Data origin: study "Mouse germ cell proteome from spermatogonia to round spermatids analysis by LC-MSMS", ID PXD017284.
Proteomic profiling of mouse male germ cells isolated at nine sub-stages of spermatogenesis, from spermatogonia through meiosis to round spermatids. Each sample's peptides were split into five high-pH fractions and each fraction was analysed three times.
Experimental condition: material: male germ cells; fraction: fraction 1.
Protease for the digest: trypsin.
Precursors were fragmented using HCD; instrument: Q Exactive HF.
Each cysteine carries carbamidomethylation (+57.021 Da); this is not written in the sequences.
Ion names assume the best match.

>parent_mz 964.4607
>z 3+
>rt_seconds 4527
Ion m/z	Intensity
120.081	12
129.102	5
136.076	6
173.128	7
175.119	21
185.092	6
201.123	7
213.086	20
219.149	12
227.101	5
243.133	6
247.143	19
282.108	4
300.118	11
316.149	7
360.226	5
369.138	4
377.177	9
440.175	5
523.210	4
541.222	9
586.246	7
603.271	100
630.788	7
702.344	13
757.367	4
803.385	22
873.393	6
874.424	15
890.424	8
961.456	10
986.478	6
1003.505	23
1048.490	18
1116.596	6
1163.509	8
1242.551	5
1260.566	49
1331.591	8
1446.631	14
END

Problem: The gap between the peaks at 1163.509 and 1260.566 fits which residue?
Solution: The gap comes to 97.057. The residue that fits is proline (P), residue mass 97.053.

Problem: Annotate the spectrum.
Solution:
120.081  F immonium
173.128  int(TV-CO)
175.119  y1
185.092  int(PD-CO)
201.123  int(TV)
213.086  int(PD)
219.149  a2
227.101  int(PE)
243.133  int(IE)
247.143  b2
282.108  int(PDS-H2O)
300.118  int(PDS)
316.149  int(TVD)
360.226  b3
377.177  y3
586.246  y5-NH3
603.271  y5
630.788  y12++
702.344  y6
803.385  y7
873.393  b8-NH3
874.424  y8
890.424  b8
961.456  y9
986.478  b9-NH3
1003.505  b9
1048.490  y10
1116.596  b10
1163.509  y11
1242.551  y12-H2O
1260.566  y12
1331.591  y13
1446.631  y14

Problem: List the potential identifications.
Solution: VFIEETGNLIETVDAPDSSATVPESDR (prob. 0.99)

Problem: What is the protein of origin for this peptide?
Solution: RNA polymerase II-associated protein 3 (Rpap3, Q9D706), residues 436 to 462.

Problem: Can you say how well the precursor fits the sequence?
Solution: Computed m/z 964.4646, giving -4.1 ppm error.

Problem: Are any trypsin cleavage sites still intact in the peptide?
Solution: No.

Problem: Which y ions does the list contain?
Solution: y1, y3, y5, y6, y7, y8, y9, y10, y11, y12, y13 and y14.